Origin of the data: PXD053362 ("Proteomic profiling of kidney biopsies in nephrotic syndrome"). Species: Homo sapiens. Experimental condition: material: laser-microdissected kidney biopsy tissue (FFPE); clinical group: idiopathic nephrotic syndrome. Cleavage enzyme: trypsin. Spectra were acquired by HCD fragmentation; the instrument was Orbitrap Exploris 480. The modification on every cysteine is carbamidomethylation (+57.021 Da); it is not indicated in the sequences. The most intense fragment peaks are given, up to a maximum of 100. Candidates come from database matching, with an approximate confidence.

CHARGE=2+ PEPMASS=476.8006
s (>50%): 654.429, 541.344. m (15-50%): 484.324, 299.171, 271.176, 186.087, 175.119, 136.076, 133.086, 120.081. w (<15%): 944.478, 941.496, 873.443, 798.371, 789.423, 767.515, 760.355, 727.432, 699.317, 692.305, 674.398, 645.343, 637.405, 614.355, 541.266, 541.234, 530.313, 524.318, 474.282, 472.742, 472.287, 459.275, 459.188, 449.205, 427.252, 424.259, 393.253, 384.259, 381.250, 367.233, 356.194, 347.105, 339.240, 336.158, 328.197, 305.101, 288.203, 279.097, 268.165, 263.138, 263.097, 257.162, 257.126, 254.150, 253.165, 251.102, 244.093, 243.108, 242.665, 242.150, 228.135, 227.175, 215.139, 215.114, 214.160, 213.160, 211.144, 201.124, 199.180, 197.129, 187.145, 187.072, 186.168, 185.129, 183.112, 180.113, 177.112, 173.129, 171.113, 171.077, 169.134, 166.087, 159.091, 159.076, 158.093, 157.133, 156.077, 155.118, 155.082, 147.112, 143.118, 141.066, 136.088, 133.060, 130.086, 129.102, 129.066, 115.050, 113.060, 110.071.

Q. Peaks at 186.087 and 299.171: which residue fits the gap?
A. They sit 113.084 apart, and that matches leucine or isoleucine (L/I) (residue mass 113.084).

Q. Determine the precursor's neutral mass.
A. By the relation M = (m/z − 1.00728) × 2, M is 951.587 Da.

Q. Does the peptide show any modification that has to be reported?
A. No, nothing to report.

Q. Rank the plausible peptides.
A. GGAILGPLVR
Assignment confidence: 0.99
Alternatives: n/a

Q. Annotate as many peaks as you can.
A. 115.05 = b(2), 129.07 = internal-GA, 143.12 = internal-LG-CO, 155.08 = internal-GP, 157.13 = internal-AI-CO, 158.09 = a(3), 171.11 = internal-LG, 175.12 = y(1), 185.13 = internal-AI, 186.09 = b(3), 199.18 = internal-IL-CO, 211.14 = internal-PL, 213.16 = internal-LV, 227.18 = internal-IL, 242.15 = internal-GAI, 257.16 = y(2)-NH3, 268.17 = internal-LGP, 271.18 = y(5)^2, 299.17 = b(4), 367.23 = internal-GPLV, 381.25 = internal-ILGP, 384.26 = y(7)^2, 484.32 = y(4), 524.32 = y(5)-NH3, 541.34 = y(5), 637.41 = y(6)-NH3, 654.43 = y(6), 767.52 = y(7)

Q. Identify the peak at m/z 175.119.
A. The ion observed at m/z 175.119 is y(1). It represents the last residue (R), charge 1+.

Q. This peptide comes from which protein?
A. Solute carrier family 22 member 12 (SLC22A12, Q96S37), residues 478 to 487.

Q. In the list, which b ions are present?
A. b2, b3 and b4.